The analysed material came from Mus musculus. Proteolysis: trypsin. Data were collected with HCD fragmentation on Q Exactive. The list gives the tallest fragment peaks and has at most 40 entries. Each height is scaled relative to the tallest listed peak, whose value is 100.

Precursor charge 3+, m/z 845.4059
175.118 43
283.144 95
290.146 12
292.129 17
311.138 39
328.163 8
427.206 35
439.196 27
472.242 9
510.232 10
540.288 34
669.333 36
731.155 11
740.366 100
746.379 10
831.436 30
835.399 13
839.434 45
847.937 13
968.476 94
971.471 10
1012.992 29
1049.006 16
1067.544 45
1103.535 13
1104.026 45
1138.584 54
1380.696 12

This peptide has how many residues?
The peptide is 20 residues long.

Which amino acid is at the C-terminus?
The residue is arginine (R).

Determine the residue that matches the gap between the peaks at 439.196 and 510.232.
Delta = 71.036; match: alanine (A) (residue mass 71.037).

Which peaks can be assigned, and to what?
175.118	y1
283.144	a2
290.146	y2
292.129	YQ internal
311.138	b2
427.206	y3
439.196	b3
510.232	b4
540.288	y4
669.333	y5
740.366	y6
746.379	y12-17^2
839.434	y7
847.937	y13^2
968.476	y8
1012.992	y16^2
1067.544	y9
1103.535	y18-18^2
1104.026	y18-17^2
1138.584	y10

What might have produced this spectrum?
FYQASDQWQK[GG]AVEVAELHDR (confidence 99%)

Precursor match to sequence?
We calculate m/z 845.4068, so the error is -1.1 ppm.

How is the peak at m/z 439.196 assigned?
The peak at m/z 439.196 is the ion b3, which here means the first 3 residues (FYQ), charge 1+.

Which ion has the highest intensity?
The signal at m/z 740.366 is annotated y6: the last 6 residues (AELHDR), charge 1+.

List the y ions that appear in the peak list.
y1, y2, y3, y4, y5, y6, y7, y8, y9, y10, y13 and y16.